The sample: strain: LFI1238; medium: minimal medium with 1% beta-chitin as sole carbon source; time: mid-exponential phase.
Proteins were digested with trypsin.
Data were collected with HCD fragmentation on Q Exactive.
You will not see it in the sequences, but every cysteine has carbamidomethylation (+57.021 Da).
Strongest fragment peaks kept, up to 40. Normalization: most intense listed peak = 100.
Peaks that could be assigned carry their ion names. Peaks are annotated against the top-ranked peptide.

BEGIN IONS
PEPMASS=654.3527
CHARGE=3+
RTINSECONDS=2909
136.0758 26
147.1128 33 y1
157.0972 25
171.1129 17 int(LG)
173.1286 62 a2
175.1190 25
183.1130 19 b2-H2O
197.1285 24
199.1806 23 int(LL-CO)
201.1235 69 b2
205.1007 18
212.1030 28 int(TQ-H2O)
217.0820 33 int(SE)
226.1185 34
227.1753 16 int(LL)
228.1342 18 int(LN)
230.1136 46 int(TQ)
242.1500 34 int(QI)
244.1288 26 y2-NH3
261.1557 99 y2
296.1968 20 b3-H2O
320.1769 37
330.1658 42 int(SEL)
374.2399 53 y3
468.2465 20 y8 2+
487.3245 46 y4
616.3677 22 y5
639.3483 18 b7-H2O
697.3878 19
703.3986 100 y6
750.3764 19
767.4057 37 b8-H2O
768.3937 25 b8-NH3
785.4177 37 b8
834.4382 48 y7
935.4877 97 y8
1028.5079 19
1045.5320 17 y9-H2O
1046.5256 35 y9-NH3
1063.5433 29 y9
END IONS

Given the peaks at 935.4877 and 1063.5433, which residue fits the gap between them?
The gap equals 128.0556 and corresponds to glutamine (Q), which has a residue mass of 128.0586.

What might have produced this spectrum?
LSLGNATQIQTMSELLNK
Confidence: almost certain
Other contenders: none

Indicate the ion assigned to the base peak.
The ion at m/z 703.3986 is y6, corresponding to the last 6 residues (SELLNK), charge 1+.

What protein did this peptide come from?
D-3-phosphoglycerate dehydrogenase (serA, B6EKP8), residues 186 to 203.

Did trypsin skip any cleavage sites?
None were missed.

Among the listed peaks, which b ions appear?
b2 and b8.